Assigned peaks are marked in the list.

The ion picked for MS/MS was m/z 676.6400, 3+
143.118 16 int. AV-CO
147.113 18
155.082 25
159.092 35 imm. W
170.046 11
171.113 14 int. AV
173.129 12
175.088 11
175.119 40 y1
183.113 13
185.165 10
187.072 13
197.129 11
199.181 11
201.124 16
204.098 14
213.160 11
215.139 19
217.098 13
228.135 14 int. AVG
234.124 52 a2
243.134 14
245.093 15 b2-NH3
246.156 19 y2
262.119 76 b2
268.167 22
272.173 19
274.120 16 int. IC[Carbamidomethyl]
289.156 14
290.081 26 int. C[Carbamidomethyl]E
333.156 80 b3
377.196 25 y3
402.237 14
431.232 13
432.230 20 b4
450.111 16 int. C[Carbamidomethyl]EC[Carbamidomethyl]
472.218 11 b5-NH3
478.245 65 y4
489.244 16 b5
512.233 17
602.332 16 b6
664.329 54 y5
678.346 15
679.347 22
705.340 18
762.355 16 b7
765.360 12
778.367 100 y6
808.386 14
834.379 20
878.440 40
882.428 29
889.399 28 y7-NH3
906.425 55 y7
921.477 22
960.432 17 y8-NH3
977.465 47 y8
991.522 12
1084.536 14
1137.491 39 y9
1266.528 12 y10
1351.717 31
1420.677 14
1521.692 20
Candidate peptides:
1. NFAVGIC[Carbamidomethyl]EC[Carbamidomethyl]AQNWTMAR (probable)
Modifications: carbamidomethylation on C7 and carbamidomethylation on C9
Formula: C85H130N26O26S3
Theoretical neutral mass: 2026.8812 Da
Precursor mass error: +8.4 ppm
Cleavages seen: 15 of 16
From protein: GMP synthase [glutamine-hydrolyzing] (SMACR_09163, A0A8S8ZY63)
Organism: Sordaria macrospora
Order not shown by the fragments: N1-F2

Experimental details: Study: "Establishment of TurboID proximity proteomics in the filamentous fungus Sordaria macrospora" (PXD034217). The material is from Sordaria macrospora. Conditions of this sample: material: mycelium; medium: Sordaria Westergaard's medium with 50 nM biotin and 40 mg/L arginine; time: 4 days growth; treatment: biotin boost 10 µM, 30 min; extract: biotin affinity purification (Strep-Tactin). Protease used: trypsin. Note that the instrument was Q Exactive HF. The software merged each recognised isotope cluster into one peak at charge 1.